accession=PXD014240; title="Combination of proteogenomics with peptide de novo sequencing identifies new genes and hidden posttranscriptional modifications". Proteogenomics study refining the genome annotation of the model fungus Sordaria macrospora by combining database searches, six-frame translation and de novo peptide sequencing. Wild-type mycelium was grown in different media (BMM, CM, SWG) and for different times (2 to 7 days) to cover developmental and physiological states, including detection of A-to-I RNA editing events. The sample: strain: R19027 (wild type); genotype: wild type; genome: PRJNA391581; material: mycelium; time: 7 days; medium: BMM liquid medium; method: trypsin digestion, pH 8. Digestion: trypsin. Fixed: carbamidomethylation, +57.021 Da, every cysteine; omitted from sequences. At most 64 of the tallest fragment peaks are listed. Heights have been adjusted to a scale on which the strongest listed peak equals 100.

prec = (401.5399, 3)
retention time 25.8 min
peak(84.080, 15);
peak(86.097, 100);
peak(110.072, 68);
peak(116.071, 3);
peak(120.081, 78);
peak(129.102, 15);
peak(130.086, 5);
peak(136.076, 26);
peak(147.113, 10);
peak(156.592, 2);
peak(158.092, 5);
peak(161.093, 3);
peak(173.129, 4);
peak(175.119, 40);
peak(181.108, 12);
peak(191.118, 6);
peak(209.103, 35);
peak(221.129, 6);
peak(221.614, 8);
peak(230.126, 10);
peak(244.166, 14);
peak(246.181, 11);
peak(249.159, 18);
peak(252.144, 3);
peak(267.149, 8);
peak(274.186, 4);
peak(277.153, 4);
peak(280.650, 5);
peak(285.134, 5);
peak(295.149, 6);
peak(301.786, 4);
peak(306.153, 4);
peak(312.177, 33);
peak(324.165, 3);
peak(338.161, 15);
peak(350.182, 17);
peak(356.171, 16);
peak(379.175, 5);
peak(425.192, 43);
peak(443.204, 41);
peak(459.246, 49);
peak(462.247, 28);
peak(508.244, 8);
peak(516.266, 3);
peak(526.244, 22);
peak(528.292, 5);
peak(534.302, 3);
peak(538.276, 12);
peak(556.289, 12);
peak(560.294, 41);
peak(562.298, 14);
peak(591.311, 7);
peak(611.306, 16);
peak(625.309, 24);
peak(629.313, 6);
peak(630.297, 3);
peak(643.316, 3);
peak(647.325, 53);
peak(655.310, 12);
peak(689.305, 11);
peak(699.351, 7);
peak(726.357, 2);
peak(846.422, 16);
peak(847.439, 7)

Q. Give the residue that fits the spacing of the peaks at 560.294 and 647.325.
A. A residue mass of 87.032, that of serine (S), matches the observed gap of 87.031.

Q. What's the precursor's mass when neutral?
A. 1201.598 Da; that is (m/z − 1.00728) times 3.

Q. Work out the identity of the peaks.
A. 175.12 y1, 312.18 y2, 156.59 y2^2+, 459.25 y3, 230.13 y3^2+, 560.29 y4, 280.65 y4^2+, 647.33 y5, 324.17 y5^2+, 847.44 y7, 209.10 b2, 356.17 b3, 443.20 b4, 556.29 b5, 643.32 b6, 158.09 y1-NH3, 295.15 y2-NH3, 221.61 y3-NH3^2+, 629.31 y5-H2O, 630.30 y5-NH3, 338.16 b3-H2O, 425.19 b4-H2O, 538.28 b5-H2O, 625.31 b6-H2O, 726.36 b7-H2O, 181.11 a2, 528.29 a5, 285.13 FH internal, 86.10 immonium L/I, 110.07 immonium H, 120.08 immonium F

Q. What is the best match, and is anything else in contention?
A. HAFSLSTFHR
Match probability: 99%
Not ruled out: -

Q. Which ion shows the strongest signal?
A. Assignment for m/z 86.097: immonium L/I, i.e. the immonium ion of leucine or isoleucine.